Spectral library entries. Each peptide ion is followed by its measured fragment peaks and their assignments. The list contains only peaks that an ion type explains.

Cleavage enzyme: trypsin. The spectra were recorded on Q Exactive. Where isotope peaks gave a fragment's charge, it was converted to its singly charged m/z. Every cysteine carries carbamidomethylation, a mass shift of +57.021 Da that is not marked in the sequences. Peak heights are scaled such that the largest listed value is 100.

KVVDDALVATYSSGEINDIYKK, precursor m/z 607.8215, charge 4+
1588.78 = 26.1 "y14"
1571.77 = 11.2 "y14-NH3"
1517.74 = 24.4 "y13"
1416.69 = 26.9 "y12"
1253.63 = 49.6 "y11"
1166.60 = 18.6 "y10"
1079.57 = 32.2 "y9"
840.48 = 14.1 "b8"
780.42 = 15.7 "y6"
741.41 = 92.8 "b7"
628.33 = 72.3 "b6"
557.29 = 16.6 "b5"
551.35 = 11.8 "y4"
438.27 = 19.1 "y3"
343.16 = 10.7 "internal IND"
302.10 = 12.9 "internal DDA"
292.17 = 18.4 "internal YK"
275.21 = 12.2 "y2"
265.12 = 12.2 "internal TY"
237.12 = 51.0 "internal TY-CO"
173.09 = 14.1 "internal AT"
171.11 = 12.1 "internal VA"
147.11 = 27.3 "y1"
145.10 = 10.9 "internal AT-CO"
143.12 = 12.5 "internal VA-CO"
136.08 = 100.0 "immonium Y"
130.09 = 16.4 "y1-NH3"
129.10 = 72.2 "y1-H2O"
102.06 = 12.9 "immonium E"
Chance of being right: 99%

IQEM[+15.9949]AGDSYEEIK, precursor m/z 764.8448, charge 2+
1397.58 = 33.7 "y12-H2O"
1011.46 = 41.6 "y9"
940.42 = 46.0 "y8"
768.37 = 20.4 "y6"
518.28 = 10.3 "y4"
389.24 = 11.7 "y3"
371.23 = 10.6 "y3-H2O"
371.19 = 21.1 "b3"
277.08 = 12.0 "internal EM[+15.9949]"
260.20 = 39.6 "y2"
259.07 = 16.2 "internal EM[+15.9949]-H2O"
258.11 = 11.3 "internal QE"
242.15 = 100.0 "b2"
225.12 = 43.0 "b2-NH3"
147.11 = 50.9 "y1"
136.08 = 18.9 "immonium Y"
130.09 = 24.1 "y1-NH3"
129.10 = 43.4 "y1-H2O"
102.05 = 9.0 "immonium E"
Chance of being right: 99%